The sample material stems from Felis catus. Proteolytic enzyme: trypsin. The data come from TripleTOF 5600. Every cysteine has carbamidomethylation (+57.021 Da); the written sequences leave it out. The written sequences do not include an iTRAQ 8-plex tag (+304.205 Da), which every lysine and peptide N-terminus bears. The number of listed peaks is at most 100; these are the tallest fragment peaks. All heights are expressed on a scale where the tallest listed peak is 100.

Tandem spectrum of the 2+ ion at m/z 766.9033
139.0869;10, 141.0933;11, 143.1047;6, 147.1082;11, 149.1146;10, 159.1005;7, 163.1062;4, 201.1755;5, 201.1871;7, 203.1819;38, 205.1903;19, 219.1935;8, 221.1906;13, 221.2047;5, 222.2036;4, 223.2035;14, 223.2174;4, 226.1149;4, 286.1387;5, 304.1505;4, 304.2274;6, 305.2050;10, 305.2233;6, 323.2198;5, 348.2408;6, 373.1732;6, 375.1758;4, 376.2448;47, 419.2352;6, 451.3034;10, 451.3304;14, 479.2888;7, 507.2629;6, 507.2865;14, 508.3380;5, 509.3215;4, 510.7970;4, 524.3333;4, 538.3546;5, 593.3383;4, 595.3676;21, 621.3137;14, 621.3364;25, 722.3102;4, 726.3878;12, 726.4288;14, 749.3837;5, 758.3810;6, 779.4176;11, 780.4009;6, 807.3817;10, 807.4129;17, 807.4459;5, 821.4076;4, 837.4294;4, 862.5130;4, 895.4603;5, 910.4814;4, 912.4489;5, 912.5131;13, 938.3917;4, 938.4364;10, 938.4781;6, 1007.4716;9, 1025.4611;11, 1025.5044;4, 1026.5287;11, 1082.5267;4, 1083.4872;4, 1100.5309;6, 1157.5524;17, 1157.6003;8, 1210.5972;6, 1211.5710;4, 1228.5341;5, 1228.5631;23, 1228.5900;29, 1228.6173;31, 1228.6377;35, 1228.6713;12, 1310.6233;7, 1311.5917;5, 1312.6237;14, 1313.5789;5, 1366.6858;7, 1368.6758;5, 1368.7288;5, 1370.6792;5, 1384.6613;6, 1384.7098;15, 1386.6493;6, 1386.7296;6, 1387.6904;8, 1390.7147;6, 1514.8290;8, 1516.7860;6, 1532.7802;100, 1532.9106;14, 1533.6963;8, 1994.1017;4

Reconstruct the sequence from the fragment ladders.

The neutral mass of the precursor (m/z 766.9033, 2+) is 1531.792 Da.

y series (read from the C-terminus; start 19.018, water plus a proton):
y2 508.3380: +489.3202 = a gap that may be G + K(+304.21) (this step gives no order)
y3 595.3676: +87.0296 = S
y? 1026.5287: +431.1611 = residues left unassigned
y? 1157.5524: +131.0237 = M
Interval from the last y ion to the full peptide (MH+): 375.25 = A with the terminal +304.21

Series: b; read from: N-terminus; start: a proton (1.007):
b1 376.2448: +375.2375 = A with the terminal +304.21
b2 507.2865: +131.0417 = M
b3 621.3364: +114.0499 = N
b4 807.4129: +186.0765 = W
b5 938.4364: +131.0235 = M
Going from the last b ion to the whole peptide (MH+ minus water): 576.35 = residues left unassigned

Sequence with mass gaps: AMNWMS[gap 489.3202].

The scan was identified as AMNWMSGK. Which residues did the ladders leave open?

489.3202: GK[iTRAQ8plex], 489.322 by calculation
Whole peptide: calculated 1531.810 Da, measured 1531.792.

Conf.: probable
Identified fragments: 376.2448 b1, 479.2888 a2, 507.2865 b2, 508.3380 y2, 593.3383 a3, 595.3676 y3, 621.3364 b3, 758.3810 parent-NH3²⁺, 779.4176 a4, 807.4129 b4, 895.4603 y5-NH3, 938.4364 b5, 1007.4716 b6-H2O, 1025.5044 b6, 1026.5287 y6, 1082.5267 b7, 1157.5524 y7